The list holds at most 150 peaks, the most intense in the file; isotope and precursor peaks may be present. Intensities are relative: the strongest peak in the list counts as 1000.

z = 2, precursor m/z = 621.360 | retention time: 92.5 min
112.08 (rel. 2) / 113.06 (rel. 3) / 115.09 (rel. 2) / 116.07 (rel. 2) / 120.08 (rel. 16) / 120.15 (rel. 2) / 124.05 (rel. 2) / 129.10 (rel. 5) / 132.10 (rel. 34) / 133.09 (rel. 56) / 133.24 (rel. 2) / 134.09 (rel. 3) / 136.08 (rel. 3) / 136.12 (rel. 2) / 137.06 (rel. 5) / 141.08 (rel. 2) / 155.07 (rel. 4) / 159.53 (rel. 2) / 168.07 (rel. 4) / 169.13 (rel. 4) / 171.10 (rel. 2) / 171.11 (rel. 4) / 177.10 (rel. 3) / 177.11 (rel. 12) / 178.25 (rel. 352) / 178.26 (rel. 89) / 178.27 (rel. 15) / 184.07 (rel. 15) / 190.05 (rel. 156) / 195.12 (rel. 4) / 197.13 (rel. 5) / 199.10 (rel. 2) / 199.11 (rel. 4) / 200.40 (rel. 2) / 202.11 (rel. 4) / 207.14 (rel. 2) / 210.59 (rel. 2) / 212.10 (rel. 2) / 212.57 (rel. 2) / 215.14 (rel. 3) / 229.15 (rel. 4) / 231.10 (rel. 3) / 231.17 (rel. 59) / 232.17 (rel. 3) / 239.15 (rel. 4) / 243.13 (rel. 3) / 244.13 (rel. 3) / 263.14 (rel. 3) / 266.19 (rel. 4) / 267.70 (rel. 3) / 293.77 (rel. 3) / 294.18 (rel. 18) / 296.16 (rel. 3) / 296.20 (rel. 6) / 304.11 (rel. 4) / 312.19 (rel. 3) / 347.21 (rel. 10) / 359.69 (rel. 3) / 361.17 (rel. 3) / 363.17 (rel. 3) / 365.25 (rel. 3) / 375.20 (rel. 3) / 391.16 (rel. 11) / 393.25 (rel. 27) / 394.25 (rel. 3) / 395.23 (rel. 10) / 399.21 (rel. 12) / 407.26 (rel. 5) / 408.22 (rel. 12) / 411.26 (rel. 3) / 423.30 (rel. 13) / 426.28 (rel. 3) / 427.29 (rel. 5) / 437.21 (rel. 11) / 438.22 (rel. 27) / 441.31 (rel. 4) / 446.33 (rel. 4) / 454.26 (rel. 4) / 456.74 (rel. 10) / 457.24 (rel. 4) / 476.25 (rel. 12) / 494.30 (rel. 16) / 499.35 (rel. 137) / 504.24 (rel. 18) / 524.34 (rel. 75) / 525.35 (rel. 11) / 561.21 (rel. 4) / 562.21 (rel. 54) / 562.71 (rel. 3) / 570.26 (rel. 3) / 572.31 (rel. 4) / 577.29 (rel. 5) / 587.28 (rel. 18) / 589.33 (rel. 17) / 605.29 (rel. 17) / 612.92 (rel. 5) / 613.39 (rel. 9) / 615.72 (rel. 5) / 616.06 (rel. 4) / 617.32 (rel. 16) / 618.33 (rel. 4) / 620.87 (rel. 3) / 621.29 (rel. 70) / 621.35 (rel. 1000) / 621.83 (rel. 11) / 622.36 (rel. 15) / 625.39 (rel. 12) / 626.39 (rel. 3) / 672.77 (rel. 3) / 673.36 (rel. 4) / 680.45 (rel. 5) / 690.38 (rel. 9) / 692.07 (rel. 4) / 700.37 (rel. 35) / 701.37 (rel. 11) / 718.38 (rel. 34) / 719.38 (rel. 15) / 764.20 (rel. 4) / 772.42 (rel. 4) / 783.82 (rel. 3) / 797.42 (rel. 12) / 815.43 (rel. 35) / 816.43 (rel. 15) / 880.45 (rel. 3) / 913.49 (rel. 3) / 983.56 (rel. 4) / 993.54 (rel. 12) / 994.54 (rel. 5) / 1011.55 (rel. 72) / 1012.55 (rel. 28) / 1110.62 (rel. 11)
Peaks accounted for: 120.08 (imm F); 132.10 (y1); 171.11 (b2); 231.17 (y2); 232.17 (y2 M+1); 294.18 (PPV internal); 296.16 (TPP internal); 296.20 (PVV internal); 312.19 (ITP internal); 347.21 (a4); 375.20 (b4); 391.16 (GGFE internal); 393.25 (PPVV internal); 394.25 (PPVV internal M+1); 395.23 (TPPV internal); 427.29 (y4); 476.25 (a5); 504.24 (b5); 524.34 (y5); 525.35 (y5 M+1); 589.33 (a6); 617.32 (b6); 618.33 (b6 M+1); 625.39 (y6); 626.39 (y6 M+1); 690.38 (a7); 700.37 (b7-H2O); 701.37 (b7-H2O M+1); 718.38 (b7); 719.38 (b7 M+1); 797.42 (b8-H2O); 815.43 (b8); 816.43 (b8 M+1); 983.56 (a10); 993.54 (b10-H2O); 994.54 (b10-H2O M+1); 1011.55 (b10); 1012.55 (b10 M+1); 1110.62 (b11)
Leading candidate: LGGFEITPPVVL
Probability correct: 99%
Formula: C60H96N12O16
Monoisotopic mass: 1240.7067 Da
Taxon: Homo sapiens
Neutral mass: 1240.705 Da
Stretches of unproven order: L1-G2, G3-F4, P9-V10

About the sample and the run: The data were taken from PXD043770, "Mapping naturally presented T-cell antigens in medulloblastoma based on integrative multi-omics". Origin (species): Homo sapiens. Conditions of this sample: material: brain tumor tissue; clinical group: medulloblastoma; extract: HLA class II immunoprecipitation (Tü39 and L243). No protease step here; the peptides were measured undigested. The peptide ions were fragmented by HCD; the mass spectrometer was Orbitrap Fusion Lumos.